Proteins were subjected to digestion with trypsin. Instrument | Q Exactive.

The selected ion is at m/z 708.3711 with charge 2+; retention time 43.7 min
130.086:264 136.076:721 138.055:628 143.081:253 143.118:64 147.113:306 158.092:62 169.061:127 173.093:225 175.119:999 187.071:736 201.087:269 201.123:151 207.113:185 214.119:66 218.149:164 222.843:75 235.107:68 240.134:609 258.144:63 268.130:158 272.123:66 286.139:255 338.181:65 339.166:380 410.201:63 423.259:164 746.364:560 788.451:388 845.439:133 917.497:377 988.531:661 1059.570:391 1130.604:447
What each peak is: y1 = 147.113, y2 = 218.149, y7 = 788.451, y8 = 917.497, y9 = 988.531, y10 = 1059.570, y11 = 1130.604, b2 = 187.071, b3 = 286.139, y1-NH3 = 130.086, y2-NH3 = 201.123, b2-H2O = 169.061, b3-H2O = 268.130, b4-H2O = 339.166, b5-H2O = 410.201, a3 = 258.144, int AA = 143.081, int AE-CO = 173.093, int AE = 201.087, int AAA = 214.119, int AAE = 272.123
Interpretation: EGVAAAEAEELKAK
P(correct): 0.99
Modified residues: none
Elemental formula: C60H102N16O23
Calculated monoisotopic mass: 1414.7304 Da
Matched intensity: 57%
Bond coverage: 8 of 13
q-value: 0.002
Precursor neutral mass: 1414.728 Da
Order not shown by the fragments: E1-G2, A8-K12